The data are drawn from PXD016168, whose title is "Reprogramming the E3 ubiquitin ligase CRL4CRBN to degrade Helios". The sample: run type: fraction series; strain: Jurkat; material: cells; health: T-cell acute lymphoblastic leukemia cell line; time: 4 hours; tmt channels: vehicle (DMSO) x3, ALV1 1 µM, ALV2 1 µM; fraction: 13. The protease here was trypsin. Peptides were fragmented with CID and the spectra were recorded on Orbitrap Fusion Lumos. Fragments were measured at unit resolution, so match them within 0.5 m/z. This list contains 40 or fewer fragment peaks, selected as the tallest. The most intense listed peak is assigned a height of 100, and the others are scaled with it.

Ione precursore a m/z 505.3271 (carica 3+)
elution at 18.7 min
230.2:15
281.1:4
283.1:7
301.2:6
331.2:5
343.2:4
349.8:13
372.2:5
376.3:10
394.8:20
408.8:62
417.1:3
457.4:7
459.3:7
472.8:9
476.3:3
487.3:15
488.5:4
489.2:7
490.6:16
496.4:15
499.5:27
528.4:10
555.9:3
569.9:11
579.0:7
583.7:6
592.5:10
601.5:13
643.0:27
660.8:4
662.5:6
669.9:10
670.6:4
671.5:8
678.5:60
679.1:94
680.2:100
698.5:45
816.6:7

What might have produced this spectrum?
(tmt)-TQK(tmt)PPQK(tmt), 99%

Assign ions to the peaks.
230.2 -> b2^2 | 301.2 -> y3^2 | 331.2 -> b1 | 349.8 -> y4^2 | 376.3 -> y1 | 408.8 -> b3^2 | 457.4 -> b4^2 | 459.3 -> b2 | 487.3 -> y2-NH3 | 499.5 -> precursor-H2O^3 | 528.4 -> y5^2 | 569.9 -> b6^2 | 592.5 -> y6^2 | 601.5 -> y3 | 698.5 -> y4 | 816.6 -> b3

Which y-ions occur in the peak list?
y1, y3, y4, y5 and y6.

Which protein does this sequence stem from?
Integrator complex subunit 12 (INTS12, Q96CB8), residues 223 to 229.